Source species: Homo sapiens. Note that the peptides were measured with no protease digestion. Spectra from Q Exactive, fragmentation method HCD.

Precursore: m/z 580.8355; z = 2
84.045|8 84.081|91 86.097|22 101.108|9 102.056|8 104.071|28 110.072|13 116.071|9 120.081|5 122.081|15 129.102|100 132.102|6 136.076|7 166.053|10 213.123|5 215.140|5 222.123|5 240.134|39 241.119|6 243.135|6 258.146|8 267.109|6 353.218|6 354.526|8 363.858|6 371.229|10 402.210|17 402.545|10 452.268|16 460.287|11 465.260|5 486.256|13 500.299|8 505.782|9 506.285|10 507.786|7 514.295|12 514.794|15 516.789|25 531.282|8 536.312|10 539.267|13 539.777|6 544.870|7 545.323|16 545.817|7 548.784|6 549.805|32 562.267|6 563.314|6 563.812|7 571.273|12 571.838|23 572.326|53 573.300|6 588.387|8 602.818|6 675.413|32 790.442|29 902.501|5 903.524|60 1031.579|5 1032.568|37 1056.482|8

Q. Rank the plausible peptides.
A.
#1 KELDSKTIRA (very high, 99%)

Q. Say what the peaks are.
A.
imm. E-H2O	84.045
imm. K-NH3	84.081
imm. L/I	86.097
a1	101.108
imm. E	102.056
TI internal	215.140
b2-H2O	240.134
b2-NH3	241.119
EL internal	243.135
b2	258.146
b3-H2O	353.218
b3	371.229
y8++	452.268
y4	460.287
b4	486.256
y9-H2O++	507.786
y9++	516.789
b9++	536.312
p-H2O++	571.838
p-NH3++	572.326
y5	588.387
y6	675.413
y7	790.442
y8	903.524
y9	1032.568

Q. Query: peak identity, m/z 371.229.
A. m/z 371.229, ion b3, the first 3 residues (KEL), charge 1+.

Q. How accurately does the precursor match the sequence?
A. By calculation the m/z is 580.8353, which means an error of +0.3 ppm.